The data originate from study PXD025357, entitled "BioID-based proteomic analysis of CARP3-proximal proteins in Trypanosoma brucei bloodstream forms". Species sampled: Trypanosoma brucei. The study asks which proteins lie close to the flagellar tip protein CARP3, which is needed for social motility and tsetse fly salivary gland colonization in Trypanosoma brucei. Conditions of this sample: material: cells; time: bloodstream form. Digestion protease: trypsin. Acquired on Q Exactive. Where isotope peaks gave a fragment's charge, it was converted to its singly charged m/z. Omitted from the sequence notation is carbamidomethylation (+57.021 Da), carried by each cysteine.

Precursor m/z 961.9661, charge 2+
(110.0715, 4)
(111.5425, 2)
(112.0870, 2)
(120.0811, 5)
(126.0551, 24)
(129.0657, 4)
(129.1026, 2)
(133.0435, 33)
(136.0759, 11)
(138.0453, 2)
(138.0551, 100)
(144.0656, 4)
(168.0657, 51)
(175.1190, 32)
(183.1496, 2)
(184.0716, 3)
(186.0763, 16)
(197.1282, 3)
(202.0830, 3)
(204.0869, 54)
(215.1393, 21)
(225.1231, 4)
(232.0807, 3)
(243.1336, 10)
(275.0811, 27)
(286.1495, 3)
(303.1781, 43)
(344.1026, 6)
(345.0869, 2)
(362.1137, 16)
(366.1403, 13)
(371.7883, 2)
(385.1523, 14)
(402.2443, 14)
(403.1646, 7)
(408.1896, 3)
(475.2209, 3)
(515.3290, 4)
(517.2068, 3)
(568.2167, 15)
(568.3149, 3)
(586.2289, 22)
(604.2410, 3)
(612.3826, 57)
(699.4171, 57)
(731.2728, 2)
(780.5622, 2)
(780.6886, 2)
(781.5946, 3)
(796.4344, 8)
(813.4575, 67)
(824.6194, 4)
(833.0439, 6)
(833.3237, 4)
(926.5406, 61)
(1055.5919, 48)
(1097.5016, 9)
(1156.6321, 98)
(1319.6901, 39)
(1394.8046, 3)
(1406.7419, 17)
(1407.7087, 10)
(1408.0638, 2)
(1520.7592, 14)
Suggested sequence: EICNSYTELNSPLVQR (99%)
Mods: only the fixed ones; Monoisotopic mass: 1921.9204 Da; Error: -1.4 ppm; Intensity explained: 67%; Bonds covered: 14 of 15; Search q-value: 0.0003; Taxon: Trypanosoma brucei; Observed mass: 1921.918 Da; Order taken from the database: E1-I2
Identified fragments:
- 175.12: y1
- 303.18: y2
- 402.24: y3
- 515.33: y4
- 612.38: y5
- 699.42: y6
- 813.46: y7
- 926.54: y8
- 1055.59: y9
- 1156.63: y10
- 1319.69: y11
- 1406.74: y12
- 1520.76: y13
- 243.13: b2
- 403.16: b3
- 517.21: b4
- 604.24: b5
- 286.15: y2-NH3
- 796.43: y7-NH3
- 225.12: b2-H2O
- 385.15: b3-H2O
- 586.23: b5-H2O
- 215.14: a2
- 184.07: internal-NS-H2O
- 202.08: internal-NS
- 275.08: internal-CN
- 344.10: internal-CNS-H2O
- 362.11: internal-CNS
- 112.09: immonium R-NH3
- 133.04: immonium C(cam)
- 136.08: immonium Y